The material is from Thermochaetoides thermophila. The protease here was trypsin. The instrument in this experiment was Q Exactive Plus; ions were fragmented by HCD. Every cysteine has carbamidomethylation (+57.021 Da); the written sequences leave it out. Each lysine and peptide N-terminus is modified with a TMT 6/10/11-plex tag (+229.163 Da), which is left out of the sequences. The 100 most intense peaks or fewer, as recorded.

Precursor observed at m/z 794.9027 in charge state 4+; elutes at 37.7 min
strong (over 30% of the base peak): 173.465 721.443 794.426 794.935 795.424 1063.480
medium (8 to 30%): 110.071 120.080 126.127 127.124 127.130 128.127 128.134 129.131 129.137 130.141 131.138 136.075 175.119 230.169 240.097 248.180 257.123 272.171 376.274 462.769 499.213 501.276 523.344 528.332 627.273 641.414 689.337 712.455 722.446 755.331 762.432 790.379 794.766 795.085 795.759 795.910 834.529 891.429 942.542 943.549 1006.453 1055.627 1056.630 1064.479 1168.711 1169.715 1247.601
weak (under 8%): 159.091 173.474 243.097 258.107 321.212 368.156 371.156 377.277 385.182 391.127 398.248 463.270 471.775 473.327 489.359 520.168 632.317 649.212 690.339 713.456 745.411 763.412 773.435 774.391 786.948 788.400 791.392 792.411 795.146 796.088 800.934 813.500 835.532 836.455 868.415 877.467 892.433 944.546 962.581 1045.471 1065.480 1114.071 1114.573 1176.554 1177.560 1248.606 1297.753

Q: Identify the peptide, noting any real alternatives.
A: VAQIATELLEM[Oxidation]GADEIALGDTTGMGTAPR (secure, 99%)

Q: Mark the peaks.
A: 175.119: y1, 272.171: y2, 501.276: y5, 632.317: y6, 689.337: y7, 790.379: y8, 891.429: y9, 1006.453: y10, 1063.480: y11, 1176.554: y12, 1247.601: y13, 528.332: b3, 641.414: b4, 712.455: b5, 813.500: b6, 942.542: b7, 1055.627: b8, 1168.711: b9, 1297.753: b10, 1045.471: y11-H2O, 391.127: int(M[Oxidation]GAD), 230.169: tag ion, 126.127: reporter ion, 127.124: reporter ion, 127.130: reporter ion, 128.127: reporter ion, 128.134: reporter ion, 129.131: reporter ion, 129.137: reporter ion, 130.141: reporter ion, 131.138: reporter ion, 690.339: y7 isotope, 713.456: b5 isotope, 892.433: y9 isotope, 943.549: b7 isotope, 944.546: b7 2nd isotope, 1056.630: b8 isotope, 1064.479: y11 isotope, 1065.480: y11 2nd isotope, 1169.715: b9 isotope, 1177.560: y12 isotope, 1248.606: y13 isotope

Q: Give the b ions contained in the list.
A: b3, b4, b5, b6, b7, b8, b9 and b10.

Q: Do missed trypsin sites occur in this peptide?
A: Missed cleavages: none.